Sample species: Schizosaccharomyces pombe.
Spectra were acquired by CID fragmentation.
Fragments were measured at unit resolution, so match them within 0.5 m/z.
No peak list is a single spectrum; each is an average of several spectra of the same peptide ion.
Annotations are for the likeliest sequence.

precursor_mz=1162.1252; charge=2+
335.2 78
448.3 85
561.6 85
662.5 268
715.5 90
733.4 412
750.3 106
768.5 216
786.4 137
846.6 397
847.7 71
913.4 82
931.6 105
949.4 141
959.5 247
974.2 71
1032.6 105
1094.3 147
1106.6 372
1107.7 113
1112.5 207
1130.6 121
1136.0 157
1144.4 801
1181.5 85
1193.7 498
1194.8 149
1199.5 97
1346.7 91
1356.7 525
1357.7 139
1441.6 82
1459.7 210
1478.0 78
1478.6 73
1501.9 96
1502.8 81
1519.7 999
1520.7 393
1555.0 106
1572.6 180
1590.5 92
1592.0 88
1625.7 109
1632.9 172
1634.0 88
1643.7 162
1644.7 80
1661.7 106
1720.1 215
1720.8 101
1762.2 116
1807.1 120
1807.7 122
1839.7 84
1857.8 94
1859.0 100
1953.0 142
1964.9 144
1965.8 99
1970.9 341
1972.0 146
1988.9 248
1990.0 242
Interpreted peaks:
335.2 y3
448.3 y4
662.5 y6
733.4 y7
846.6 y8
959.5 y9
1106.6 y10
1193.7 y11
1356.7 y12
1519.7 y13
1632.9 y14
1720.1 y15
1807.1 y16
1964.9 y18
1032.6 y19(2+)
1130.6 b11
1590.5 b15
1661.7 b16
1988.9 b19
715.5 y7-H2O
974.2 y18-H2O(2+)
786.4 b9-H2O
949.4 b10-H2O
1112.5 b11-H2O
1199.5 b12-H2O
1346.7 b13-H2O
1459.7 b14-H2O
1572.6 b15-H2O
1643.7 b16-H2O
1857.8 b18-H2O
1970.9 b19-H2O
847.7 y8 iso1
1107.7 y10 iso1
1194.8 y11 iso1
1357.7 y12 iso1
1520.7 y13 iso1
1634.0 y14 iso1
1644.7 b16-H2O iso1
1859.0 b18-H2O iso1
1965.8 y18 iso1
1972.0 b19-H2O iso1
1990.0 b19 iso1
Suggested sequence: STAVGTSSIYYSFLLATLLSTK 0.99
Molecular formula: C107H171N23O34 | Intensity explained: 74% | Bonds covered: 15 of 21 | Protein match: Probable sulfite reductase [NADPH] flavoprotein component (SPCC584.01c, Q09878) | Position in protein: 302-323 | Taxon: Schizosaccharomyces pombe